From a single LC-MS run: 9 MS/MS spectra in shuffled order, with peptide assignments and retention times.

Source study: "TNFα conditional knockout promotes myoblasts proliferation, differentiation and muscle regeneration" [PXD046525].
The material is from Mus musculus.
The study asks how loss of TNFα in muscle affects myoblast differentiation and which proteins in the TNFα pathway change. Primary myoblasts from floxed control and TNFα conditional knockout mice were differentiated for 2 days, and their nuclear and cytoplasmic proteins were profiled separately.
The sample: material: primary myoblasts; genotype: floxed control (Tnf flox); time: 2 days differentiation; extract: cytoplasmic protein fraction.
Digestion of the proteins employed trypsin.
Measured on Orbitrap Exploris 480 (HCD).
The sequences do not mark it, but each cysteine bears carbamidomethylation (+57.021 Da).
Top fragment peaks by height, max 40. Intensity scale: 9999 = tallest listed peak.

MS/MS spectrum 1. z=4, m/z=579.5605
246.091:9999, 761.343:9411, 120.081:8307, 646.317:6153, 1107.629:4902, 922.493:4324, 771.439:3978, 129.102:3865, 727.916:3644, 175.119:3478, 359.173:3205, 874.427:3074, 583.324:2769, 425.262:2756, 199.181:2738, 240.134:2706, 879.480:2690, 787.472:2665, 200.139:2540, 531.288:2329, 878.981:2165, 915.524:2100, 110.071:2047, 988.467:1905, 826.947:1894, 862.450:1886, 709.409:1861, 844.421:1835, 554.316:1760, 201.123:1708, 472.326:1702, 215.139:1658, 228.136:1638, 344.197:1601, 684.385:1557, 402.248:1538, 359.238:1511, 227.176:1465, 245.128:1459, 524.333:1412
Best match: MNILSSQSPLHPSTLNAVIHR (90%)
Peak labels:
mz,ion
246.091,b2
646.317,b6
1107.629,y10
922.493,y17²⁺
771.439,y14²⁺
727.916,y13²⁺
175.119,y1
359.173,b3
425.262,y3
199.181,internal IL-CO
879.480,y16²⁺ 13C
200.139,internal NI-CO
878.981,y16²⁺
110.071,immonium H
826.947,y15-NH3²⁺
709.409,y6
554.316,y10²⁺
201.123,internal LS
215.139,internal TL
228.136,internal NI
227.176,internal IL
524.333,y4
Likely co-fragmented peptide: EKPFVFNLDDENIR (3+, m/z 579.29): y3 402.248, y4 531.288, y6 761.343, b7 862.450, y7 874.427, y8 988.467
Elution time: 62.1 minutes

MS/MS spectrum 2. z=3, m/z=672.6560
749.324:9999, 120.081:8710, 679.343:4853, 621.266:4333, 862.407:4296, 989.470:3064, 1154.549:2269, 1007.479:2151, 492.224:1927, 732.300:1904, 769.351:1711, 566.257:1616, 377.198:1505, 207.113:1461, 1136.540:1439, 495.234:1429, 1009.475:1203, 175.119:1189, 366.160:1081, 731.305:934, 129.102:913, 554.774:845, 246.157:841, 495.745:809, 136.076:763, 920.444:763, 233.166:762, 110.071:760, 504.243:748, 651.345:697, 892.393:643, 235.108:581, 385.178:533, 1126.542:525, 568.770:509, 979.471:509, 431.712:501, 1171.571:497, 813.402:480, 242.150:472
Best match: ALHEDLPSGSFIQEDMAR (99%)
Peak labels:
mz,ion
749.324,y6
120.081,immonium F
679.343,b6
621.266,y5
862.407,y7
989.470,b10-H2O
1154.549,b11
1007.479,b10
492.224,y4
732.300,y6-NH3
566.257,b5
377.198,y3
207.113,internal SF-CO
1136.540,b11-H2O
495.234,b10-H2O²⁺
1009.475,y8
175.119,y1
366.160,y6-H2O²⁺
246.157,y2
920.444,b9
110.071,immonium H
504.243,b10²⁺
651.345,a6
235.108,internal SF
568.770,b11-H2O²⁺
431.712,y7²⁺
242.150,internal IQ
Elution time: 54.1 minutes

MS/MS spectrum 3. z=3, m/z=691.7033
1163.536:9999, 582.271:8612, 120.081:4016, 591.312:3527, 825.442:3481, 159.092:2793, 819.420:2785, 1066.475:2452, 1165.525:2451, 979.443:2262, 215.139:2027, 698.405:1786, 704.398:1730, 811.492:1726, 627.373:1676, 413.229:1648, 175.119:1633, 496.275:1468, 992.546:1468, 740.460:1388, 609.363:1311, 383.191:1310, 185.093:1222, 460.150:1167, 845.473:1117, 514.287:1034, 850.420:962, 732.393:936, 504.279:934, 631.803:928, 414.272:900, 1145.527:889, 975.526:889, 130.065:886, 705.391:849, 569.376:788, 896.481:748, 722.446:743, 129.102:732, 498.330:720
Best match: EITGLLLAVPSCDISLTDR (99%)
Peak labels:
mz,ion
1163.536,y10
582.271,y10²⁺
591.312,y5
819.420,y7
1066.475,y9
979.443,y8
215.139,a2
704.398,y6
811.492,b8
627.373,b6
175.119,y1
496.275,b5-H2O
740.460,b7
609.363,b6-H2O
383.191,b4-H2O
185.093,internal PS
460.150,internal PSCD
514.287,b5
504.279,y4
631.803,y11²⁺
1145.527,y10-H2O
722.446,b7-H2O
Elution time: 85.6 minutes

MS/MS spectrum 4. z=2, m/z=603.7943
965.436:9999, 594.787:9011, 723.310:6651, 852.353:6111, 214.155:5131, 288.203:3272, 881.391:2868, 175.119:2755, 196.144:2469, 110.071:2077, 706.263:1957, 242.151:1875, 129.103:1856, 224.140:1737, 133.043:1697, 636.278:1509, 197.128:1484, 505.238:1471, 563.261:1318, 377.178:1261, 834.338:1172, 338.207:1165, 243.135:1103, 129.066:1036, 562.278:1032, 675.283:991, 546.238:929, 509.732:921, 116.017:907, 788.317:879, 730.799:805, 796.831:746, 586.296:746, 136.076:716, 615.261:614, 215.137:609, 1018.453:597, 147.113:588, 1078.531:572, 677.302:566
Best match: QILESMQSDR (99%)
Peak labels:
mz,ion
965.436,y8
594.787,precursor-H2O²⁺
723.310,y6
852.353,y7
214.155,a2
175.119,y1
242.151,b2
224.140,b2-H2O
636.278,y5
505.238,y4
377.178,y3
834.338,y7-H2O
338.207,b3-NH3
243.135,internal LE
215.137,internal LE-CO
1078.531,y9
Elution time: 24.7 minutes

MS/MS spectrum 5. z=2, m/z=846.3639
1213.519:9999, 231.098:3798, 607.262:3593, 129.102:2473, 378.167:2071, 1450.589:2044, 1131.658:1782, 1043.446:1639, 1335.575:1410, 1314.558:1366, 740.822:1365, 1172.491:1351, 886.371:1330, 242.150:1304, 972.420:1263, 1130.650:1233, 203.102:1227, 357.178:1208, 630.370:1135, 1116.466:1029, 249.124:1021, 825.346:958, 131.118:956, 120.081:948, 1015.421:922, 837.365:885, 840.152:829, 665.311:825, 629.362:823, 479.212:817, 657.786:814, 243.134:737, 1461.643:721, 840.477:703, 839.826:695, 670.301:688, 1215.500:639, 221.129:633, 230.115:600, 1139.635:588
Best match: LQDYEAFCGSSATDK (99%)
Peak labels:
mz,ion
129.102,y1-H2O
1450.589,y13
1043.446,y10
1335.575,y12
1172.491,y11
242.150,b2
972.420,y9
357.178,b3
825.346,y8
120.081,immonium F
837.365,precursor-H2O²⁺
665.311,y7
Elution time: 32.0 minutes

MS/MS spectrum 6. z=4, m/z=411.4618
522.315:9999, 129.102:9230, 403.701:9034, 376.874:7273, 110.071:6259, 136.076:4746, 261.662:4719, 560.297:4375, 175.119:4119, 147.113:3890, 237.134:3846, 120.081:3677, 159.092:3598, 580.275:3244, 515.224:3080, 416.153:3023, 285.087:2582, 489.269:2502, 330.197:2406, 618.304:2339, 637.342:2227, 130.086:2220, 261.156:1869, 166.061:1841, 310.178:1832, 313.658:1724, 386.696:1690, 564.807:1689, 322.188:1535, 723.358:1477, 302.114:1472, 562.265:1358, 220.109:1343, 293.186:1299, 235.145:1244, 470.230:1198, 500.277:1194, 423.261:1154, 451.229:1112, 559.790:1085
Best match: VHYDPEKDVHIYK (99%)
Peak labels:
mz,ion
129.102,y1-H2O
376.874,y9³⁺
110.071,immonium H
136.076,immonium Y
147.113,y1
237.134,b2
515.224,b4
330.197,y5²⁺
130.086,y1-NH3
310.178,y2
386.696,y12⁴⁺
564.807,y9²⁺
423.261,y3
Elution time: 20.8 minutes

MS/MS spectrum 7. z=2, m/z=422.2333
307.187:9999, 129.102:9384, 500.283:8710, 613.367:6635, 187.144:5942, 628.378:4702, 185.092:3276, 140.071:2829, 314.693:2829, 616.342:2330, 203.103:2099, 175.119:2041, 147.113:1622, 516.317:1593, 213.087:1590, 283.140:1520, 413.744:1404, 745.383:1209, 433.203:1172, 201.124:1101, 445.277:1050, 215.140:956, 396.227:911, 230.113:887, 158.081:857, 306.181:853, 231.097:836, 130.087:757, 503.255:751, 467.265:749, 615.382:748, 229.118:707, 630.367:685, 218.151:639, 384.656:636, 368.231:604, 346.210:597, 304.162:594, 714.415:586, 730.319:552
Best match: ETPANLAK (99%)
Peak labels:
mz,ion
307.187,y6²⁺
129.102,y1-H2O
613.367,y6
203.103,a2
147.113,y1
516.317,y5
213.087,b2-H2O
283.140,internal PAN
201.124,y2-NH3
445.277,y4
396.227,internal PANL
231.097,b2
130.087,y1-NH3
467.265,internal PANLA
218.151,y2
714.415,y7
Elution time: 11.8 minutes

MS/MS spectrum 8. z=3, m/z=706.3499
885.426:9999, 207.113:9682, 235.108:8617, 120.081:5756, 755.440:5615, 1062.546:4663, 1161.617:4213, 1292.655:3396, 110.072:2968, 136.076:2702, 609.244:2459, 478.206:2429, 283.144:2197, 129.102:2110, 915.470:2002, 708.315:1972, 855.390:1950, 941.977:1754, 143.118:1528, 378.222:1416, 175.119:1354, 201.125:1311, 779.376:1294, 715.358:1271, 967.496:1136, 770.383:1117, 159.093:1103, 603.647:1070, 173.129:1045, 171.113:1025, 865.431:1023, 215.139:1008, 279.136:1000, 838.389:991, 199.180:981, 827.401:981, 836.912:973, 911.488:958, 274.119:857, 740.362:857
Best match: SFIPDQHMVFCPEQLLR (99%)
Peak labels:
mz,ion
885.426,y14²⁺
207.113,a2
235.108,b2
120.081,immonium F
755.440,y6
1062.546,y8
1161.617,y9
1292.655,y10
110.072,immonium H
609.244,internal PDQHM
478.206,internal PDQH
915.470,y7
708.315,internal PDQHMV
941.977,y15²⁺
378.222,y6²⁺
175.119,y1
779.376,y12²⁺
715.358,y11²⁺
770.383,y12-H2O²⁺
836.912,y13²⁺
Elution time: 81.2 minutes

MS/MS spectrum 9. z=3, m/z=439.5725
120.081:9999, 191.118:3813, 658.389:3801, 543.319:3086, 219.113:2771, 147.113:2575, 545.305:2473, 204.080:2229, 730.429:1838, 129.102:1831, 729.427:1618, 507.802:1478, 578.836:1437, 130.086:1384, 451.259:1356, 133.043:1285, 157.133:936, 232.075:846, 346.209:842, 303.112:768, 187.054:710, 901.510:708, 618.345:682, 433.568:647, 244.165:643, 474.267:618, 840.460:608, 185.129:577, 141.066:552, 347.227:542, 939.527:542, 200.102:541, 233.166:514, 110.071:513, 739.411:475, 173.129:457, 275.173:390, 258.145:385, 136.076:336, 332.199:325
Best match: CAALSVRPDTVK (99%)
Peak labels:
mz,ion
543.319,y10²⁺
147.113,y1
204.080,a2
129.102,y1-H2O
507.802,y9²⁺
578.836,y11²⁺
130.086,y1-NH3
451.259,y8²⁺
133.043,a1
232.075,b2
303.112,b3
901.510,y8
433.568,precursor-H2O³⁺
347.227,y3
Likely co-fragmented peptide: FALAQAQK (2+, m/z 438.75): b2 219.113, y2 275.173, b3 332.199, y3 346.209, y4 474.267, y5 545.305, y6 658.389, y7 729.427
Elution time: 22.0 minutes